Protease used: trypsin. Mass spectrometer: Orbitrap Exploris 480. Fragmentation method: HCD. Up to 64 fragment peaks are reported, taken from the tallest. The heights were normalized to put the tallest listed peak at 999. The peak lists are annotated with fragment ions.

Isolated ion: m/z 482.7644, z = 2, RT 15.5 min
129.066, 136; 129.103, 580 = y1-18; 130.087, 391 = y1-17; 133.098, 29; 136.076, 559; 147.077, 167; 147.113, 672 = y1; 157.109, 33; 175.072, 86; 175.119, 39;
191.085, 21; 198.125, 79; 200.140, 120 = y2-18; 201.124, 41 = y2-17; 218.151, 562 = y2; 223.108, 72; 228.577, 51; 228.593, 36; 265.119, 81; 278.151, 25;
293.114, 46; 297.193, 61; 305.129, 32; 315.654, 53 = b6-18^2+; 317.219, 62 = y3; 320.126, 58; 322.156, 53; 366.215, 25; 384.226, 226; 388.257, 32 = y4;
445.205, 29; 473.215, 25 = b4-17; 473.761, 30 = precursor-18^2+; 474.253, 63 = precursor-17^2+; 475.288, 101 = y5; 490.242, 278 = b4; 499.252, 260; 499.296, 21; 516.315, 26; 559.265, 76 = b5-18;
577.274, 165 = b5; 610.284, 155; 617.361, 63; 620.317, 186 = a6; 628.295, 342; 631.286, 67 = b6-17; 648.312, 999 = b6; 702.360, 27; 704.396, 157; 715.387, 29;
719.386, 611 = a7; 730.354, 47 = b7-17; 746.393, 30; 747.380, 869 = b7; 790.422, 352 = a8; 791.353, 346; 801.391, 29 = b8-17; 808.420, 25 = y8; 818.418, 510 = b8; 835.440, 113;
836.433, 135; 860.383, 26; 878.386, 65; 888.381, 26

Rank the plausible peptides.
RAFDSAVAK
Confidence in the match: 0.99